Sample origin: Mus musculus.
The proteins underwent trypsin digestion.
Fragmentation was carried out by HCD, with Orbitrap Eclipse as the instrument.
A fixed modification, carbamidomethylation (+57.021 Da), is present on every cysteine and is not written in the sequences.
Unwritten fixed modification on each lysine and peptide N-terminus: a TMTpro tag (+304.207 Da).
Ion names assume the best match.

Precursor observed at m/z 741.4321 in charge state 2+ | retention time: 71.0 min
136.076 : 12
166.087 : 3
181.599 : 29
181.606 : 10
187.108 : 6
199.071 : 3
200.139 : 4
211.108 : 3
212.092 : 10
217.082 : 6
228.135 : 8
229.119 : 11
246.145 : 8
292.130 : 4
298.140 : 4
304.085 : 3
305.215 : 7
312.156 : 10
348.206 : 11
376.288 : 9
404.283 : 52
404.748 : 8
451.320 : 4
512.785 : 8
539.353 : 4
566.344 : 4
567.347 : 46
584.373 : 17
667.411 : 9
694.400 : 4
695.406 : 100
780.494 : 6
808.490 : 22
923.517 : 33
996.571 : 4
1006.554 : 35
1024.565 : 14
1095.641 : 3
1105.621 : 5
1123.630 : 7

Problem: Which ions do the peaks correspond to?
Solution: y2+ +NL 246.145 | b1+ +V 404.283 | b2+ +Y 567.347 | b3+ +Q 695.406 | b4+ +I 808.490 | b5+ +D 923.517 | b6+ +T 1024.565 | b7+ +V 1123.630 | y2-H2O+ 228.135 | y2-NH3+ 229.119 | b6-H2O+ 1006.554 | b7-H2O+ 1105.621 | a1+ 376.288 | a2+ 539.353 | a3+ 667.411 | a4+ 780.494 | a6+ 996.571 | a7+ 1095.641 | int DT-H2O 199.071 | int DT 217.082 | int YQ 292.130 | Imm-Y 136.076 | tag ion 305.215

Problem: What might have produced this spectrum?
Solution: VYQIDTVINL, probability 99%